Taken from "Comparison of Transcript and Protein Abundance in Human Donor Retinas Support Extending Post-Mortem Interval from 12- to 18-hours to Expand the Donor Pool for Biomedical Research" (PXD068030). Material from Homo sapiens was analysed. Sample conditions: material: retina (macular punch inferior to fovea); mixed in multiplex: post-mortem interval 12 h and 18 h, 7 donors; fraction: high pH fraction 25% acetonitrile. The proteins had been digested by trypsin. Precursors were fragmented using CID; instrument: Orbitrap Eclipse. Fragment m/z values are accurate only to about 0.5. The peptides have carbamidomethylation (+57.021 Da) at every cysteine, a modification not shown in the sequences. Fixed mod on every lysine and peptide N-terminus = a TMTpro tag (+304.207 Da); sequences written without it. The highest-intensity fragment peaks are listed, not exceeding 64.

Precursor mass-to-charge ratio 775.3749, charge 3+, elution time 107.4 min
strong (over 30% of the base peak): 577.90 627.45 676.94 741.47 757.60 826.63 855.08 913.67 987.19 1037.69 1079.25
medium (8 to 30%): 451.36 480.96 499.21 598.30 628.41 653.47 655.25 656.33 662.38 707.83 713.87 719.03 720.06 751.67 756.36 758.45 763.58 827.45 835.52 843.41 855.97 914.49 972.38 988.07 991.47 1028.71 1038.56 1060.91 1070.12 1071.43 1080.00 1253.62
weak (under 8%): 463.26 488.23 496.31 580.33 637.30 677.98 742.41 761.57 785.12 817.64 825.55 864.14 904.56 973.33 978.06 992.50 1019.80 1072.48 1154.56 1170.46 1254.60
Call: WGDAGAEYVVESTGVFTTM - probable
PTMs: only the fixed ones | Elemental formula: C98[13C]7H155N21[15N]2O34S | Calculated mass: 2323.1003 Da | Source protein: Glyceraldehyde-3-phosphate dehydrogenase (GAPDH, P04406) | Precursor neutral mass: 2323.103 Da | Termini: one end was not made by the enzyme
Assigned peaks:
499.21,y4+
598.30,y5+
655.25,y6+
756.36,y7+
843.41,y8+
972.38,y9+
1071.43,y10+
1170.46,y11+
991.47,b7+
1154.56,b8+
577.90,b8++
1253.62,b9+
627.45,b9++
676.94,b10++
741.47,b11++
835.52,b13++
864.14,b14++
913.67,b15++
987.19,b16++
1037.69,b17++
580.33,y5-H2O+
637.30,y6-H2O+
826.63,b13-H2O++
855.08,b14-H2O++
904.56,b15-H2O++
978.06,b16-H2O++
1028.71,b17-H2O++
1079.25,b18-H2O++
463.26,a1+
656.33,y6+ 13C
973.33,y9+ 13C
992.50,b7+ 13C
1072.48,y10+ 13C
1254.60,b9+ 13C